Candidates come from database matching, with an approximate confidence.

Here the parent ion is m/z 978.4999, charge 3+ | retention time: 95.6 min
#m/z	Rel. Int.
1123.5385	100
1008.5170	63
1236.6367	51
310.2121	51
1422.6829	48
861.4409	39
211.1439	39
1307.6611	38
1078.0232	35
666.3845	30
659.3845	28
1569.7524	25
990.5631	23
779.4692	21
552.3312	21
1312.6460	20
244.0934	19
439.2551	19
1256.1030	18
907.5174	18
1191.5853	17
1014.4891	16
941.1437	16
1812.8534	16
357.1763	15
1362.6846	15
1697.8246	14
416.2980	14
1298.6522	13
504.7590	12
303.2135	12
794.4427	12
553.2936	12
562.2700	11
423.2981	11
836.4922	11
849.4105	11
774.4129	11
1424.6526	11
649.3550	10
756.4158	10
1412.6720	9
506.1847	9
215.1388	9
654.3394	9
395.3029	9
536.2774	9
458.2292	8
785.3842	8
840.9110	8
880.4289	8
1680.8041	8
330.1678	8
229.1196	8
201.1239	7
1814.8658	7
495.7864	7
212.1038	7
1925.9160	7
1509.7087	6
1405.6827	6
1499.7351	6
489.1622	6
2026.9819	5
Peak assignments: 303.2135 y2; 416.2980 y3; 659.3845 y5; 774.4129 y6; 861.4409 y7; 1008.5170 y8; 504.7590 y8^2+; 1123.5385 y9; 562.2700 y9^2+; 1236.6367 y10; 1307.6611 y11; 654.3394 y11^2+; 1422.6829 y12; 1569.7524 y13; 785.3842 y13^2+; 1697.8246 y14; 849.4105 y14^2+; 1812.8534 y15; 1925.9160 y16; 2026.9819 y17; 1078.0232 y19^2+; 1191.5853 y21^2+; 1256.1030 y22^2+; 1312.6460 y23^2+; 211.1439 b2; 310.2121 b3; 423.2981 b4; 552.3312 b5; 666.3845 b6; 779.4692 b7; 836.4922 b8; 907.5174 b9; 1405.6827 y12-NH3; 1680.8041 y14-NH3; 840.9110 y14-NH3^2+; 649.3550 b6-NH3; 990.5631 b10-H2O; 395.3029 a4; 201.1239 int LD-CO; 215.1388 int TL; 229.1196 int LD; 244.0934 int EN; 330.1678 int TLD; 357.1763 int IEN; 439.2551 int PVIE; 506.1847 int DQFD
Match: IPVIENLGATLDQFDAIDFSDNEIRK
Assignment confidence: 0.99
Molecular formula: C130H205N33O44 | Calculated mass: 2932.4818 Da | Precursor mass error: -1.3 ppm | Order taken from the database: I1-P2, N22-E23, R25-K26

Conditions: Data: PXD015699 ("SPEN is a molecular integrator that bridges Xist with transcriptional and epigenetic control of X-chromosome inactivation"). Organism of origin: Mus musculus. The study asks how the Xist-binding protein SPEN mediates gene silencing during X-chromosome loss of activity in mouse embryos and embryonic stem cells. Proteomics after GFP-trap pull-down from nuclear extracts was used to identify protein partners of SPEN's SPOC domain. The sample: material: nuclear extract; extract: GFP-trap immunoprecipitate. The digestion used trypsin. Precursors were fragmented using HCD; instrument: Q Exactive HF-X.